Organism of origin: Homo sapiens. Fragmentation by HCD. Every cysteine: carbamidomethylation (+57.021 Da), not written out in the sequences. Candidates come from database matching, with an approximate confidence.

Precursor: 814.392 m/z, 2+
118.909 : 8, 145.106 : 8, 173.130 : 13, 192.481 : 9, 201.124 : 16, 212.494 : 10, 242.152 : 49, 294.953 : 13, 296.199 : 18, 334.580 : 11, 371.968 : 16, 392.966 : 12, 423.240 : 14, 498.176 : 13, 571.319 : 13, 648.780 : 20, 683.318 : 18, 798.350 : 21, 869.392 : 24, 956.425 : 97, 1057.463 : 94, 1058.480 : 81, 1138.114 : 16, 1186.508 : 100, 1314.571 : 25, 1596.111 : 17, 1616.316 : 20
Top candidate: LSLQETSADEMTFR, 0.99
Calculated monoisotopic mass: 1626.7559 Da
Share of listed intensity explained: 69%
Species: Homo sapiens
Neutral mass: 1626.769 Da
Stretches of unproven order: L1-S2, E10-M11, T12-R14
Annotation: 1186.51 is y10; 956.43 is y8; 1057.46 is y9; 242.15 is int(LQ); 1314.57 is y11; 869.39 is y7; 798.35 is y6; 648.78 is y11-H2O++; 296.20 is b3-H2O; 683.32 is y5; 201.12 is b2; 423.24 is y3; 173.13 is a2; 571.32 is b5